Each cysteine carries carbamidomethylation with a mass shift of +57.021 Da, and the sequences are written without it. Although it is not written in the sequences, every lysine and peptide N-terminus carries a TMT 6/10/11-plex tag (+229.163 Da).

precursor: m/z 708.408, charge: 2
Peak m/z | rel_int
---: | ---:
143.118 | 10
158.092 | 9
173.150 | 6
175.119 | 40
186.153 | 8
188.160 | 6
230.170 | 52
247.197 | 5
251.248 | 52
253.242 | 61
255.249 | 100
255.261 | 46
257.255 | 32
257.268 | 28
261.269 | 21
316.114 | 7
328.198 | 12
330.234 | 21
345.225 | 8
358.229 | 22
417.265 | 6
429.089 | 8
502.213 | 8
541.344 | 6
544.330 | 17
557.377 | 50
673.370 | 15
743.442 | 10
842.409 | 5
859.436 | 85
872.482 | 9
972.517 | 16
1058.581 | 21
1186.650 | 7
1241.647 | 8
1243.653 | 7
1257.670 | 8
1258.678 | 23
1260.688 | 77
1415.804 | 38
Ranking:
1) QSVEADIVGLR, 0.99
Intensity explained: 46%; Bonds covered: 7 of 10; Protein: Keratin 18a, tandem duplicate 1 (A0A3Q2DAG1); Position in protein: 182-192; Organism: Cyprinodon variegatus; Precursor neutral mass: 1414.801 Da
Peak assignments: 175.119 (y1), 345.225 (y3), 557.377 (y5), 743.442 (y7), 872.482 (y8), 1058.581 (y10), 358.229 (b1), 544.330 (b3), 673.370 (b4), 859.436 (b6), 972.517 (b7), 158.092 (y1-NH3), 328.198 (y3-NH3), 842.409 (b6-NH3), 330.234 (a1), 417.265 (a2), 1415.804 (prec), 316.114 (int EAD), 230.170 (intact tag)

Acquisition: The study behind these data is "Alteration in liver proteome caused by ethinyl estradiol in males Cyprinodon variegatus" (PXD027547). Sampled organism(s): Cyprinodon variegatus. Sample conditions: run type: fraction series; material: liver; sex: male; TMT mix: 5 ethinyl estradiol 100 ng/L pools and 5 solvent control (DMSO) pools; time: 7 days exposure. Enzymatic digestion was performed using trypsin. Mass spectrometer used: LTQ Orbitrap Elite.